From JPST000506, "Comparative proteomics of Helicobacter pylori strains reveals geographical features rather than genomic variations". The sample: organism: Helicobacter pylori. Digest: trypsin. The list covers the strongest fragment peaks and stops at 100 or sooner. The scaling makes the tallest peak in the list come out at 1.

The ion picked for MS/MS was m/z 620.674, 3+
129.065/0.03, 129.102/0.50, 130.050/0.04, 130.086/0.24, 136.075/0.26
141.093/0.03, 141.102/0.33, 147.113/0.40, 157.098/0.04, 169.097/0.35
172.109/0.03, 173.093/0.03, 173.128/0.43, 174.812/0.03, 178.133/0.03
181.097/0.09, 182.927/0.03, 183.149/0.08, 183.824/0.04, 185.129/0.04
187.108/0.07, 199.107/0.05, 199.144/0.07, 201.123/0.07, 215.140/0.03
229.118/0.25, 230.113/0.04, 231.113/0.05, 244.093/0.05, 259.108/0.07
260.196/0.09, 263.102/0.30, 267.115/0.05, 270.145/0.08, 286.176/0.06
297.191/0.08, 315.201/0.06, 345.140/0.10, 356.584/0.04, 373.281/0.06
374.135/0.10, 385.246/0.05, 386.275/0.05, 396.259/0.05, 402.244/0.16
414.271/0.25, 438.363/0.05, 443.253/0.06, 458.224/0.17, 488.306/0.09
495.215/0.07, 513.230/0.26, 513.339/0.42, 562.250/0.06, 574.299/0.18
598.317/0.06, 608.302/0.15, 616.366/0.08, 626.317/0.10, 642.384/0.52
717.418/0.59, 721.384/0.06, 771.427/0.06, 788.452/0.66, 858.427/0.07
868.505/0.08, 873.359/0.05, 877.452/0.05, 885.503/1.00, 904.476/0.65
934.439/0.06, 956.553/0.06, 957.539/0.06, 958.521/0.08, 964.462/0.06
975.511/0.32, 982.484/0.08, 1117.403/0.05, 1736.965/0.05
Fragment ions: {"y1": 147.113, "y2": 260.196, "y3": 373.281, "y4": 488.306, "y5": 616.366, "y6": 717.418, "y7": 788.452, "y8": 885.503, "y8++": 443.253, "b3": 315.201, "b4": 414.271, "b5": 513.339, "b6": 642.384, "b8": 904.476, "b9": 975.511, "y1-H2O": 129.102, "y1-NH3": 130.086, "b2-NH3": 199.107, "b3-H2O": 297.191, "b4-H2O": 396.259, "a4": 386.275, "int(AP-CO)": 141.102, "int(AP)": 169.097, "int(AT)": 173.093, "int(SV)": 187.108, "int(VV)": 199.144, "int(VE-CO)": 201.123, "int(VE)": 229.118, "int(TQ)": 230.113, "int(QD)": 244.093, "int(FD)": 263.102, "int(PAT)": 270.145, "int(SVV)": 286.176, "int(TQD)": 345.140, "int(SVVV)": 385.246, "int(TQDL)": 458.224, "int(PATQD)": 513.230, "int(PATQDL)": 626.317}
Proposed peptide: KSVVVEFDAPATQDLIK
Match probability: 99%
Modified residues: none | Chemical formula: C84H138N20O27 | Monoisotopic mass: 1859.0040 Da | Protein's organism: Helicobacter pylori | Precursor neutral mass: 1859.000 Da